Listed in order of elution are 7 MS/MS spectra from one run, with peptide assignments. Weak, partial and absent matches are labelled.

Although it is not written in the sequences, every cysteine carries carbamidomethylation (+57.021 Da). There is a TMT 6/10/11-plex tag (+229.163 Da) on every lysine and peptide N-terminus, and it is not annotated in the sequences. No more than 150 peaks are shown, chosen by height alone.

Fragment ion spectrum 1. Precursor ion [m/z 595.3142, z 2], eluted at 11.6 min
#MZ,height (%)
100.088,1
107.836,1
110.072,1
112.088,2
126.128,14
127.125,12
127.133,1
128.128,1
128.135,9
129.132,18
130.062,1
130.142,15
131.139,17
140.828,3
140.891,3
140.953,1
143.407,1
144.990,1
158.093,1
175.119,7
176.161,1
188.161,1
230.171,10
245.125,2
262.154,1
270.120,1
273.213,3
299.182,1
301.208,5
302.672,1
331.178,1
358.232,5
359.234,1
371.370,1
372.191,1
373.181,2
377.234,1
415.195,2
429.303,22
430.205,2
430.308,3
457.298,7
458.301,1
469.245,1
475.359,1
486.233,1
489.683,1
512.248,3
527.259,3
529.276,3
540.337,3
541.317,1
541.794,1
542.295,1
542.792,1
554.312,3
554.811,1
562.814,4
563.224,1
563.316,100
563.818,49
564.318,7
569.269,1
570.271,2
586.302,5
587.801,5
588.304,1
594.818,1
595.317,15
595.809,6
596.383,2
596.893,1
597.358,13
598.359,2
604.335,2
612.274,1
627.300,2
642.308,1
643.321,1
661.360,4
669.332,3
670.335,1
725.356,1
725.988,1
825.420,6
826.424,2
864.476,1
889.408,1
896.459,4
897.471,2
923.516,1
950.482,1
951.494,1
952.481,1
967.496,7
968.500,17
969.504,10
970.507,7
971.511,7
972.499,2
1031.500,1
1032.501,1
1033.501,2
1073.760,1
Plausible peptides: {"AGVM[+15.9949]GPP[+15.9949]GSR": "medium"}
Fragment annotation: imm. R-NH3 112.088; reporter ion 126.128; reporter ion 127.125; reporter ion 127.133; reporter ion 128.128; reporter ion 128.135; reporter ion 129.132; reporter ion 130.142; reporter ion 131.139; y1-NH3 158.093; y1 175.119; intact tag 230.171; y2-NH3 245.125; y2 262.154; a1 273.213; b1 301.208; b2 358.232; b2 13C 359.234; y4-NH3 415.195; a3 429.303; a3 13C 430.308; b3 457.298; b3 13C 458.301; y5-NH3 512.248; y5 529.276; b4-CH4SO 540.337; parent-CH4SO++ 563.316; parent-CH4SO++ 13C 563.818; parent-CH4SO++ 13C2 564.318; y6-NH3 569.269; y6 586.302; parent++ 595.317; b5-CH4SO 597.358; b5-CH4SO 13C 598.359; b4 604.335; b5 661.360; y7-CH4SO 669.332; y7-CH4SO 13C 670.335; y9-CH4SO 825.420; y9-CH4SO 13C 826.424; b8-CH4SO 864.476; y9 889.408

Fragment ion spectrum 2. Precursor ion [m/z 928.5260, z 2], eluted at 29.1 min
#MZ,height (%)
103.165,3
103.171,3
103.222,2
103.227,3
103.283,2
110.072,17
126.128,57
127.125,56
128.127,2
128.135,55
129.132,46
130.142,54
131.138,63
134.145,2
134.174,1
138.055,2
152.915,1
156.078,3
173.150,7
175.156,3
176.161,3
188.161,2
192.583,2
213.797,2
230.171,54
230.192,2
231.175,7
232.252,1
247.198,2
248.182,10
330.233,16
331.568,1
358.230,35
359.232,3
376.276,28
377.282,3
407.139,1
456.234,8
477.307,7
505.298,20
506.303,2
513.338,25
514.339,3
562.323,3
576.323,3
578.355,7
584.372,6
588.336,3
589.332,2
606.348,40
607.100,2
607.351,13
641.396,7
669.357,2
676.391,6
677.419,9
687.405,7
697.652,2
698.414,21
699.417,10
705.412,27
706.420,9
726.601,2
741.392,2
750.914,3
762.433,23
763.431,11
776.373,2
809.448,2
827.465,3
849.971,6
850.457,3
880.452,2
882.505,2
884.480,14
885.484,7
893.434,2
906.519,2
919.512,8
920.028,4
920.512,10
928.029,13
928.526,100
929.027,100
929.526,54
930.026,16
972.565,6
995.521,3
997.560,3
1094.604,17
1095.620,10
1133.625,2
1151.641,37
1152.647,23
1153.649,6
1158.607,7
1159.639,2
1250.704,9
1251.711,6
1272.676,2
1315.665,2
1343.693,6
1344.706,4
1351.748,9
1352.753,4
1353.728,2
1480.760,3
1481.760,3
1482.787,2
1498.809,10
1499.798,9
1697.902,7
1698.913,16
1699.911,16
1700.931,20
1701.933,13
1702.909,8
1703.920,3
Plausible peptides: {"QFTVGPLGEGGAHK": "high"}
Modifications: only the fixed ones; Formula: C78[13C]8H136N20[15N]2O23; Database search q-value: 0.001
Fragment annotation: imm. H 110.072; reporter ion 126.128; reporter ion 127.125; reporter ion 128.127; reporter ion 128.135; reporter ion 129.132; reporter ion 130.142; reporter ion 131.138; intact tag 230.171; intact tag 13C 231.175; a1 330.233; b1 358.230; b1 13C 359.232; y1 376.276; y1 13C 377.282; a2 477.307; b2 505.298; b2 13C 506.303; y2 513.338; y2 13C 514.339; y10++ 576.323; a3 578.355; y3 584.372; b3-H2O 588.336; b3 606.348; b3 13C 607.351; y4 641.396; y12++ 676.391; a4 677.419; b4-H2O 687.405; y5 698.414; y5 13C 699.417; b4 705.412; b4 13C 706.420; y13-NH3++ 741.392; b5 762.433; b5 13C 763.431; y6-H2O 809.448; y6 827.465; y7 884.480; y7 13C 885.484; parent-H2O++ 919.512; parent-NH3++ 920.028; parent++ 928.526; parent++ 13C 929.027; parent++ 13C2 929.526; parent++ 13C3 930.026; b7 972.565; y8 997.560; y9 1094.604; y10-H2O 1133.625; y10 1151.641; y10 13C 1152.647; y10 13C2 1153.649; y11 1250.704; y11 13C 1251.711; b11 1272.676; b12 1343.693; b12 13C 1344.706; y12 1351.748; y12 13C 1352.753; b13 1480.760; b13 13C 1481.760; y13 1498.809

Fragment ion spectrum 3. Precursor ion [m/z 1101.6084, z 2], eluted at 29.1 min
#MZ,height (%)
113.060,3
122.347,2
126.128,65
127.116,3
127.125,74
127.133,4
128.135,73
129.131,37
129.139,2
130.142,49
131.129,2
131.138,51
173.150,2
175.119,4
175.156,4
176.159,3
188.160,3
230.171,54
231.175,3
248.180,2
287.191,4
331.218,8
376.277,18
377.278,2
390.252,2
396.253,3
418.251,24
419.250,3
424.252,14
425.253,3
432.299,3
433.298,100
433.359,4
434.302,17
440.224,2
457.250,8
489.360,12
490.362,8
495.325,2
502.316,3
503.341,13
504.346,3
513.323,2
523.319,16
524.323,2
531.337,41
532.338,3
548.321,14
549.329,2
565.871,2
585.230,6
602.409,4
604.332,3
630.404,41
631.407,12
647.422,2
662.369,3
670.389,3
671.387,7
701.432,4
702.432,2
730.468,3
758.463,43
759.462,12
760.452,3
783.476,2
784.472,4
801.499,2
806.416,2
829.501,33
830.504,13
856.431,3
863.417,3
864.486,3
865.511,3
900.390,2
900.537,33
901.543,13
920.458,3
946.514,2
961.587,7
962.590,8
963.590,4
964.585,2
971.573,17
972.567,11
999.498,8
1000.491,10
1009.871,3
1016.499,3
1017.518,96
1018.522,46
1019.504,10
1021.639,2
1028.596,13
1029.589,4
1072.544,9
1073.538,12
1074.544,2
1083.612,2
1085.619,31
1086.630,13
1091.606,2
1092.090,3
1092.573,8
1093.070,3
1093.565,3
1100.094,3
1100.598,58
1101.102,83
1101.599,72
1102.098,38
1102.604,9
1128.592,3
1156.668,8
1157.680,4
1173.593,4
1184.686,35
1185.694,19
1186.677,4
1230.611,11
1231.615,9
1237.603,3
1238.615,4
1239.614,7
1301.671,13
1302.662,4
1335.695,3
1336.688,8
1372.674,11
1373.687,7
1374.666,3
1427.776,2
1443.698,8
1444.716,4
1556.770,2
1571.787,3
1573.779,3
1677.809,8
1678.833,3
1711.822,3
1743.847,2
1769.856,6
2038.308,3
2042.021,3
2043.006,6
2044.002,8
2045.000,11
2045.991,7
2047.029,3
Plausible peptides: {"TSIVQAAAGGVPGGGSNN[+0.9840]GK picked at isotope +1": "fairly high"}
Modifications: deamidation on N18; Formula: C87[13C]8H159N25[15N]2O32; Species: Homo sapiens
Fragment annotation: reporter ion 126.128; reporter ion 127.125; reporter ion 127.133; reporter ion 128.135; reporter ion 129.131; reporter ion 129.139; reporter ion 130.142; reporter ion 131.138; intact tag 230.171; intact tag 13C 231.175; b1 331.218; y1 376.277; y1 13C 377.278; a2 390.252; b2 418.251; b2 13C 419.250; y2 433.298; y2 13C 434.302; a3 503.341; a3 13C 504.346; b3-H2O 513.323; b3 531.337; b3 13C 532.338; y3 548.321; y3 13C 549.329; a4 602.409; b4 630.404; b4 13C 631.407; y4 662.369; a5 730.468; b5 758.463; b5 13C 759.462; y6 806.416; b6 829.501; b6 13C 830.504; b7 900.537; b7 13C 901.543; y8 920.458; b8 971.573; y9-NH3 1000.491; y9 1017.518; y9 13C 1018.522; b9 1028.596; b10 1085.619; b10 13C 1086.630; parent-H2O++ 1092.090; parent++ 1101.102; parent++ 13C 1101.599; parent++ 13C2 1102.098; parent++ 13C3 1102.604; b11 1184.686; b11 13C 1185.694; y13 1301.671; y13 13C 1302.662; y16 1571.787

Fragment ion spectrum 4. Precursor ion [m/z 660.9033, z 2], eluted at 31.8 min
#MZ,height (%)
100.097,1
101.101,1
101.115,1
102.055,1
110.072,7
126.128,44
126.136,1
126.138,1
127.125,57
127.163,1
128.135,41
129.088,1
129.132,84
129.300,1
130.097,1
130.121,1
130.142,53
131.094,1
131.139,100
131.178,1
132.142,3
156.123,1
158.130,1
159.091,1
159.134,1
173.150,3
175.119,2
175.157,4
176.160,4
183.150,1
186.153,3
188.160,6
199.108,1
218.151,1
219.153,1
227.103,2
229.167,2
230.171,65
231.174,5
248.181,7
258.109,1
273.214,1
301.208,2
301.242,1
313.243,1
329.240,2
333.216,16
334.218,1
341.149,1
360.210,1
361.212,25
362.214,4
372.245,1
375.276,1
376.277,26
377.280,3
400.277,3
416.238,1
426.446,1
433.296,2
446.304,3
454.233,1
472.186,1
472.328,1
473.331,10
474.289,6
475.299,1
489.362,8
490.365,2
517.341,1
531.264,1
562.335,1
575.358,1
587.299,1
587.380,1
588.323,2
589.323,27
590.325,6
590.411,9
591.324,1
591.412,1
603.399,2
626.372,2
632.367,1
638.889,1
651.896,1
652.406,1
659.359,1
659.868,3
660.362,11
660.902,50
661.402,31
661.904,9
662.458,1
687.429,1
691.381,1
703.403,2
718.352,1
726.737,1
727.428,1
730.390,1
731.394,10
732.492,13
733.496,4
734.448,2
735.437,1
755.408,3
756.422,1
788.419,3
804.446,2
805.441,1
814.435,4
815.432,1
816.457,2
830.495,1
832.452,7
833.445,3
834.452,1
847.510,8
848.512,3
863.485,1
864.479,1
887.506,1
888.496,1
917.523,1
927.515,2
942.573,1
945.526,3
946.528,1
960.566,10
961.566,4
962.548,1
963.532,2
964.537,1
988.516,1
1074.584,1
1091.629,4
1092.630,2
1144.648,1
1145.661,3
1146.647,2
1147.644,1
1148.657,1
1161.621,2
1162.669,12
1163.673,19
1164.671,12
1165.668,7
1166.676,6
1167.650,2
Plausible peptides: {"MIDAATLK": "fairly high"}
Modifications: only the fixed ones; Formula: C53[13C]8H107N11[15N]2O16S; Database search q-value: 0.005
Fragment annotation: reporter ion 126.128; reporter ion 126.136; reporter ion 127.125; reporter ion 128.135; reporter ion 129.132; reporter ion 130.142; reporter ion 131.139; reporter ion 13C 132.142; intact tag 230.171; intact tag 13C 231.174; internal DAA 258.109; a1 333.216; a1 13C 334.218; b1 361.212; b1 13C 362.214; y1 376.277; y1 13C 377.280; a2 446.304; y2-NH3 472.328; b2 474.289; y2 489.362; y2 13C 490.365; b3 589.323; b3 13C 590.325; y3 590.411; b3 13C2 591.324; y3 13C 591.412; parent-H2O++ 651.896; parent++ 660.902; parent++ 13C 661.402; parent++ 13C2 661.904; a5 703.403; b5 731.394; y5 732.492; y5 13C 733.496; a6 804.446; b6-H2O 814.435; b6-H2O 13C 815.432; y6-NH3 830.495; b6 832.452; y6 847.510; y6 13C 848.512; b7-H2O 927.515; y7-H2O 942.573; b7 945.526; b7 13C 946.528

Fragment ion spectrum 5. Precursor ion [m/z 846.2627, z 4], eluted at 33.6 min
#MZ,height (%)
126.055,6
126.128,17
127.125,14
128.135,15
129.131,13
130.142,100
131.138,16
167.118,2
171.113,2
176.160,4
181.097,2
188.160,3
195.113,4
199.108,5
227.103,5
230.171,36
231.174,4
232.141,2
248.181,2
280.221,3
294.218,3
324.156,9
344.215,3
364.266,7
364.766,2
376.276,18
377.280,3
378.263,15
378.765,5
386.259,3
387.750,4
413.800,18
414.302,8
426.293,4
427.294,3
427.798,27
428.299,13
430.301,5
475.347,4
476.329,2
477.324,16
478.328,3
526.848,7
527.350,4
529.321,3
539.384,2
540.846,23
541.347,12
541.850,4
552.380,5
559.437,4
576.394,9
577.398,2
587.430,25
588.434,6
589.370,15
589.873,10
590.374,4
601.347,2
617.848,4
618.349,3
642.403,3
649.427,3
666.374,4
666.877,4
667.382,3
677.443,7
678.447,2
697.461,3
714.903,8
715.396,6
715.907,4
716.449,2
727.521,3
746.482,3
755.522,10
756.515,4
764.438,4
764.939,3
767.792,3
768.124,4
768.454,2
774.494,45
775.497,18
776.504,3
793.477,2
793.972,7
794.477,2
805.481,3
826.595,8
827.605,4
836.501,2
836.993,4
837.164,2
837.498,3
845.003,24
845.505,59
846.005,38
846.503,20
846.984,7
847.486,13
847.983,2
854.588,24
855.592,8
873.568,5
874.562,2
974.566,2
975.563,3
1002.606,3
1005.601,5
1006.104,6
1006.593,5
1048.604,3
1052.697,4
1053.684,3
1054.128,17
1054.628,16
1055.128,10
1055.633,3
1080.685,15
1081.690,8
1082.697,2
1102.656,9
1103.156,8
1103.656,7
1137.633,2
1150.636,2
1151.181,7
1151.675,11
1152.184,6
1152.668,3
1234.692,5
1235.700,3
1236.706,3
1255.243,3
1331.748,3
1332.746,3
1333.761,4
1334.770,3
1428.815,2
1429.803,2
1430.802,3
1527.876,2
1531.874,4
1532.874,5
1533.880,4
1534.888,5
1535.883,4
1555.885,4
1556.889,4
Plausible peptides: {"KPAVPEPPPPKPVEEVEVPTVTK picked at isotope +1": "high"}
Modifications: only the fixed ones; Formula: C146[13C]16H266N30[15N]4O42; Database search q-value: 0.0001; Species: Homo sapiens
Fragment annotation: reporter ion 126.128; reporter ion 127.125; reporter ion 128.135; reporter ion 129.131; reporter ion 130.142; reporter ion 131.138; internal PP-CO 167.118; internal AV 171.113; internal PT-H2O 181.097; internal PP 195.113; internal PT 199.108; internal PE 227.103; intact tag 230.171; intact tag 13C 231.174; b1++ 294.218; internal PEP 324.156; y1 376.276; y1 13C 377.280; b3++ 378.263; b3++ 13C 378.765; y5++ 387.750; b4++ 427.798; b4++ 13C 428.299; b5++ 476.329; y2 477.324; y2 13C 478.328; b6++ 540.846; b6++ 13C 541.347; b6++ 13C2 541.850; a1 559.437; y3 576.394; y3 13C 577.398; b1 587.430; b1 13C 588.434; b7++ 589.370; b7++ 13C 589.873; b7++ 13C2 590.374; internal PPPK 649.427; y4 677.443; y4 13C 678.447; a3 727.521; internal PPPPK 746.482; b3 755.522; y17+++ 767.792; y17+++ 13C 768.124; y17+++ 13C2 768.454; y5 774.494; y5 13C 775.497; y5 13C2 776.504; a4 826.595; a4 13C 827.605; b4 854.588; b4 13C 855.592; y6 873.568; y7 1002.606; y14++ 1005.601; y14++ 13C 1006.104; a6 1052.697; y15++ 1054.128; y15++ 13C 1054.628; y15++ 13C2 1055.128; y15++ 13C3 1055.633; b6 1080.685; b6 13C 1081.690; b6 13C2 1082.697; y16++ 1102.656; y16++ 13C 1103.156; y16++ 13C2 1103.656; y17++ 1151.181; y17++ 13C 1151.675; y17++ 13C2 1152.184; y12 1555.885; y12 13C 1556.889

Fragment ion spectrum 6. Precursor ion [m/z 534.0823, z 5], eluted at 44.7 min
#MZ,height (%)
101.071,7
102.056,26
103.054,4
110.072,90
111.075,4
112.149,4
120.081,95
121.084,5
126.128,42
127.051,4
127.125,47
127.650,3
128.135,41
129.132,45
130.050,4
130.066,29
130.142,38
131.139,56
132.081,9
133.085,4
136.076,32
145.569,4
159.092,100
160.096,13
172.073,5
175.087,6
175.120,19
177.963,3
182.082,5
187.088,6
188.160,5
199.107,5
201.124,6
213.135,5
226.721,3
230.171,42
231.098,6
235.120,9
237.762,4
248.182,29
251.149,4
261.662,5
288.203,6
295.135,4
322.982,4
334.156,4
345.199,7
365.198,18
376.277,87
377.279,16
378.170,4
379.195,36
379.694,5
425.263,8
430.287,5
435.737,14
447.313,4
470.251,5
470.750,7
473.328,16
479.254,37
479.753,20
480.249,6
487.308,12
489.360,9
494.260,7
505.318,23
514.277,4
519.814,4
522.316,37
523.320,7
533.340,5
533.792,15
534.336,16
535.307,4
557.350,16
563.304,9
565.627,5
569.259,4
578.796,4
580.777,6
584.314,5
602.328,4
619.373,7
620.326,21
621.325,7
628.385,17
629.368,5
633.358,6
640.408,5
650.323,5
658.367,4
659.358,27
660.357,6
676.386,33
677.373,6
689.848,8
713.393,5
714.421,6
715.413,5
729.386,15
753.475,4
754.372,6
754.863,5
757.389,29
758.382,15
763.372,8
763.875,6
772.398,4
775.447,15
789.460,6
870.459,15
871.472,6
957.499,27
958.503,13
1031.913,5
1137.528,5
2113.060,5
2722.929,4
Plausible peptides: {"EGFGHLSPTGTTEFWLGNEK picked at isotope +1": "high"}
Modifications: only the fixed ones; Formula: C116[13C]8H183N27[15N]2O36; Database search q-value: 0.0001; Species: Homo sapiens
Fragment annotation: imm. E 102.056; imm. H 110.072; imm. H 13C 111.075; imm. F 120.081; imm. F 13C 121.084; reporter ion 126.128; reporter ion 127.125; reporter ion 128.135; reporter ion 129.132; reporter ion 130.142; reporter ion 131.139; imm. W 159.092; imm. W 13C 160.096; internal GN 172.073; internal PT 199.107; internal LS 201.124; intact tag 230.171; internal TE 231.098; internal HL 251.149; internal FW 334.156; y1 376.277; y1 13C 377.279; internal TEF 378.170; b5++ 379.195; b5++ 13C 379.694; b6++ 435.737; b7-H2O++ 470.251; b7-H2O++ 13C 470.750; b7++ 479.254; b7++ 13C 479.753; y2-H2O 487.308; y2 505.318; b3 563.304; y3-NH3 602.328; y3 619.373; b4 620.326; b4 13C 621.325; y4-H2O 658.367; y4-NH3 659.358; y4-NH3 13C 660.357; y4 676.386; a5 729.386; b5 757.389; b13-H2O++ 763.372; b13-H2O++ 13C 763.875; b13++ 772.398; y5 789.460; b6 870.459; b7 957.499; b7 13C 958.503

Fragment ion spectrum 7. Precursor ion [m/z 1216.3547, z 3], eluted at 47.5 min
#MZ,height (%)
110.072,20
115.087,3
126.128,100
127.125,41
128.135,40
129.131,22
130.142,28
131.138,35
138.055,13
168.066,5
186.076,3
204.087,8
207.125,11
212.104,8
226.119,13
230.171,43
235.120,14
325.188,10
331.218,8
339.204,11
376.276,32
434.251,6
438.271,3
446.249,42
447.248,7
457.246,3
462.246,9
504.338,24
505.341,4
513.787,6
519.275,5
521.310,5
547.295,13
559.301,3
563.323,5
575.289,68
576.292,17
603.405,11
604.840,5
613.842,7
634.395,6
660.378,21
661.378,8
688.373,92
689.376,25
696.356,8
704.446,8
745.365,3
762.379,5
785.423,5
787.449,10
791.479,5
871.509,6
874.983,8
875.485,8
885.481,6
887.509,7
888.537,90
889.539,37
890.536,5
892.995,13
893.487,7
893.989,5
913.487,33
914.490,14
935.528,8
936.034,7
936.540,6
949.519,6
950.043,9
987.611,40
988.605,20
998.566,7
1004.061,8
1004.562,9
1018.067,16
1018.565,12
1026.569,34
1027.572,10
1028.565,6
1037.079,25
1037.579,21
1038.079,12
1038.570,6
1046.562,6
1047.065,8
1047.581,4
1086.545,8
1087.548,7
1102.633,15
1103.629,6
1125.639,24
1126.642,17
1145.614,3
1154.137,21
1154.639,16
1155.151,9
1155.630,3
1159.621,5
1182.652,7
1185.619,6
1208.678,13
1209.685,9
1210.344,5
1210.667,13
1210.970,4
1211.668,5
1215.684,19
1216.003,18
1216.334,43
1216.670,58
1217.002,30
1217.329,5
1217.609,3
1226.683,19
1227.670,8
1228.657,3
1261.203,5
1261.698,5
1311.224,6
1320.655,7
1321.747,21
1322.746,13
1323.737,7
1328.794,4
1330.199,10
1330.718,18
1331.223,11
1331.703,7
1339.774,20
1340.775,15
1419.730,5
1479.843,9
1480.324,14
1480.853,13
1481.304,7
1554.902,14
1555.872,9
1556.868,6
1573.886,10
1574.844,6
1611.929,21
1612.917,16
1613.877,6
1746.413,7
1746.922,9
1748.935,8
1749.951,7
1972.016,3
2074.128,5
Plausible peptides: {"TDELPQLVTLPHPNLHGPEILDVPSTVQK picked at isotope +1": "high"}
Modifications: only the fixed ones; Formula: C159[13C]8H271N39[15N]2O49; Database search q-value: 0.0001; Species: Homo sapiens
Fragment annotation: imm. H 110.072; reporter ion 126.128; reporter ion 127.125; reporter ion 128.135; reporter ion 129.131; reporter ion 130.142; reporter ion 131.138; internal PH-CO 207.125; internal PN 212.104; internal PQ 226.119; intact tag 230.171; internal PH 235.120; internal PNL 325.188; b1 331.218; internal LPQ 339.204; y1 376.276; internal PQLV 438.271; b2 446.249; b2 13C 447.248; internal HPNL 462.246; y2 504.338; y2 13C 505.341; a3 547.295; internal PHPNL 559.301; b3 575.289; b3 13C 576.292; y3 603.405; a4 660.378; a4 13C 661.378; b4 688.373; b4 13C 689.376; internal PHPNLH 696.356; y4 704.446; b5 785.423; b12++ 787.449; y5 791.479; y6-NH3 871.509; y14++ 874.983; y14++ 13C 875.485; y6 888.537; y6 13C 889.539; y6 13C2 890.536; b14++ 892.995; b6 913.487; b6 13C 914.490; b15++ 949.519; y7 987.611; b16++ 1018.067; b16++ 13C 1018.565; b7 1026.569; b7 13C 1027.572; y17++ 1037.079; y17++ 13C 1037.579; y17++ 13C2 1038.079; b17++ 1046.562; b17++ 13C 1047.065; y8 1102.633; y8 13C 1103.629; b8 1125.639; b8 13C 1126.642; y19-NH3++ 1145.614; y19++ 1154.137; y19++ 13C 1154.639; b19++ 1159.621; b9-H2O 1208.678; b9-H2O 13C 1209.685; parent-NH3+++ 1210.344; y20++ 1210.667; b9 1226.683; y21++ 1261.203; y21++ 13C 1261.698; b10-H2O 1321.747; b10-H2O 13C 1322.746; y10 1328.794; b22++ 1330.199; b10 1339.774; b10 13C 1340.775; y25++ 1479.843; y12 1554.902; b12-H2O 1555.872; b12-H2O 13C 1556.868; b12 1573.886; y13 1611.929; b17-H2O 2074.128

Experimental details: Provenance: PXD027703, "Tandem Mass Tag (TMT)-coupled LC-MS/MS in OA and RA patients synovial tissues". Sample source (organism): Homo sapiens. Experimental condition: run type: fraction series; material: synovial tissue; mixed groups: rheumatoid arthritis pools and osteoarthritis pools; extract: high pH reversed-phase peptide fraction. Protease used: trypsin. Tandem mass spectra were obtained on Q Exactive by means of HCD fragmentation.